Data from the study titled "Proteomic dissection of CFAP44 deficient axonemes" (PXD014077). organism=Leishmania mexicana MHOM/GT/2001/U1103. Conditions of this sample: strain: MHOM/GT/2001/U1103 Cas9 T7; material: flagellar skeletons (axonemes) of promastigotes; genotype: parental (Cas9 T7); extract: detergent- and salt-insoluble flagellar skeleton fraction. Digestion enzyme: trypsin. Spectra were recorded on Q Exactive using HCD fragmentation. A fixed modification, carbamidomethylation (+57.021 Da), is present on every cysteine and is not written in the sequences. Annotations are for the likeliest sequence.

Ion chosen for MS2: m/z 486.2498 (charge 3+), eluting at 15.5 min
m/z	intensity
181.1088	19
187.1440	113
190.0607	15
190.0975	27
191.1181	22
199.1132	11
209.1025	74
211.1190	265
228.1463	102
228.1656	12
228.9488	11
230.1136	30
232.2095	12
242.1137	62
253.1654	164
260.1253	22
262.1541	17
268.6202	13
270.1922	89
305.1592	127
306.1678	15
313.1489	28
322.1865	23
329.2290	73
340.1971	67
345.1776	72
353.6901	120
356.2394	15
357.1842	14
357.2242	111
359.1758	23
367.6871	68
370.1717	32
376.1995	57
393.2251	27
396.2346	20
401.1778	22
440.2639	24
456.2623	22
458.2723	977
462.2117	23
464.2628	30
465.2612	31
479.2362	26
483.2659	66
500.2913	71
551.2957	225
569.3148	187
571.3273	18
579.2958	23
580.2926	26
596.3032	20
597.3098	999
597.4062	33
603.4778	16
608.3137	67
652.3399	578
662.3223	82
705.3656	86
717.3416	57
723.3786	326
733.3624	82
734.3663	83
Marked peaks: y2 (322.1865), y3 (393.2251), y4 (464.2628), y5 (551.2957), y6 (652.3399), y7 (723.3786), b2 (228.1463), b4 (396.2346), b5 (483.2659), b6 (597.3098), b7 (734.3663), b7²⁺ (367.6871), y2-NH3 (305.1592), y3-NH3 (376.1995), y7-H2O (705.3656), y9-NH3²⁺ (479.2362), b2-NH3 (211.1190), b5-H2O (465.2612), b6-H2O (579.2958), b7-NH3 (717.3416), b7-NH3²⁺ (359.1758), a6 (569.3148), HA-CO internal (181.1088), HA internal (209.1025), SAA internal (230.1136), ATS-H2O internal (242.1137), ATS internal (260.1253), PASN internal (370.1717)
Best candidate: ARPASNHATSAAFR (confidence 0.99)
PTMs: none; Calculated mass: 1455.7331 Da; Mass error: -3.8 ppm; Matched intensity: 59%; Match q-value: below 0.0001; Protein: Mitochondrial processing peptidase, beta subunit,putative,metallo-peptidase, Clan ME, Family M16 (LMXM_34_1380, E9B617); Residues the ladder does not order: A1-R2, P3-A4, F13-R14